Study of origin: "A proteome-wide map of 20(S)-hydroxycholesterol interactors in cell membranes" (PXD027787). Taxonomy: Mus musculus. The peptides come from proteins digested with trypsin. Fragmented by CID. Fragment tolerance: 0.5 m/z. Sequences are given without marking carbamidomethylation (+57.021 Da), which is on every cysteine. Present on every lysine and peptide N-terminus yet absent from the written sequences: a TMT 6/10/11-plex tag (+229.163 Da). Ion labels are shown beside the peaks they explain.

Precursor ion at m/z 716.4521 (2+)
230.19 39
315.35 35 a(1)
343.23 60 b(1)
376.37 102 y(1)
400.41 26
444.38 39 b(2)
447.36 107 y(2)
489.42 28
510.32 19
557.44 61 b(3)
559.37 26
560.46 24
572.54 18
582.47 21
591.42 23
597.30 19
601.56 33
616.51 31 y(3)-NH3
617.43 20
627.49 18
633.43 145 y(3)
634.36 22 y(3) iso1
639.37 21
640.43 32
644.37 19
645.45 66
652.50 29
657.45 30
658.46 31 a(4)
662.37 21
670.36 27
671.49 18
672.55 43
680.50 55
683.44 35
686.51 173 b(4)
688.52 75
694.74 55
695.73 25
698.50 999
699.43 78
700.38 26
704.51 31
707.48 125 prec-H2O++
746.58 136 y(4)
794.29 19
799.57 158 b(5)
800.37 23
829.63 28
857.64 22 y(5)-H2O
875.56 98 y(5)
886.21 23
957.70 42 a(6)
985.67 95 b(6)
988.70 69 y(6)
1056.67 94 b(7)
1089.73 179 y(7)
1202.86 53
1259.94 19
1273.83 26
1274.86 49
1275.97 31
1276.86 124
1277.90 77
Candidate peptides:
- LTLELWAK, 99%
PTMs: only the fixed ones; Error: -0.4 ppm; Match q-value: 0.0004; Protein's organism: Mus musculus; Measured neutral mass: 1430.890 Da